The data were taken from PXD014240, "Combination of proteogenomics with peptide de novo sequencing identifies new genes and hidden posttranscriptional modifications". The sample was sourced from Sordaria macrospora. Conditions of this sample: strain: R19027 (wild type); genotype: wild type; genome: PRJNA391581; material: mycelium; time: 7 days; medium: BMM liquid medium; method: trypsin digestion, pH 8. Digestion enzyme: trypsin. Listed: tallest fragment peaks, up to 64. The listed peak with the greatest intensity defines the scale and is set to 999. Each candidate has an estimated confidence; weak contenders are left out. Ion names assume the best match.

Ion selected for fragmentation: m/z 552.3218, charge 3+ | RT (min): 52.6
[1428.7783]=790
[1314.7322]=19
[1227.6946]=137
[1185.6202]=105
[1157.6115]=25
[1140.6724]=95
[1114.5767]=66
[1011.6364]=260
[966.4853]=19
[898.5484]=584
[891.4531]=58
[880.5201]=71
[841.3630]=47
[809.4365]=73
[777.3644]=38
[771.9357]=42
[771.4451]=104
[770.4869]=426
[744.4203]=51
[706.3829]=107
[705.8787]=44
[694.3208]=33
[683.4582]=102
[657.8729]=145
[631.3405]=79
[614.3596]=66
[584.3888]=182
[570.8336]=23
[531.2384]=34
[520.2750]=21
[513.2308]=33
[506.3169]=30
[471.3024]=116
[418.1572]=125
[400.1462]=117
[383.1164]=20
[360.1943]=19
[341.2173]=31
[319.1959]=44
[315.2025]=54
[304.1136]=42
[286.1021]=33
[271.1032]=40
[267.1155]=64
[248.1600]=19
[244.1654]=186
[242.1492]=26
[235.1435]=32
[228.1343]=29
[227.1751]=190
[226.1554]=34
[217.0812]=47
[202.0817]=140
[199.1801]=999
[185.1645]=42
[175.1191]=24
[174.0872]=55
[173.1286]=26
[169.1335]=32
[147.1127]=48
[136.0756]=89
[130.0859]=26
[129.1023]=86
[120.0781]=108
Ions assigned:
147.11 → y_1
244.17 → y_2
315.20 → y_3
471.30 → y_4
584.39 → y_5
683.46 → y_6
770.49 → y_7
898.55 → y_8
1011.64 → y_9
506.32 → y_9^2
1140.67 → y_10
570.83 → y_10^2
1227.69 → y_11
614.36 → y_11^2
1314.73 → y_12
657.87 → y_12^2
1428.78 → y_13
771.45 → y_14^2
227.18 → b_2
341.22 → b_3
129.10 → y_1-18
130.09 → y_1-17
226.16 → y_2-18
705.88 → y_13-18^2
706.38 → y_13-17^2
199.18 → a_2
174.09 → internal NS-28
202.08 → internal NS
217.08 → internal SE
228.13 → internal IN
242.15 → internal IQ
286.10 → internal SSE-18
304.11 → internal SSE
418.16 → internal NSSE
Possible peptides:
  LINSSEIQSVLRAPK	0.99
Precursor mass error: +1.3 ppm
Explained intensity: 79%
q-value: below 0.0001
Residues the ladder does not order: none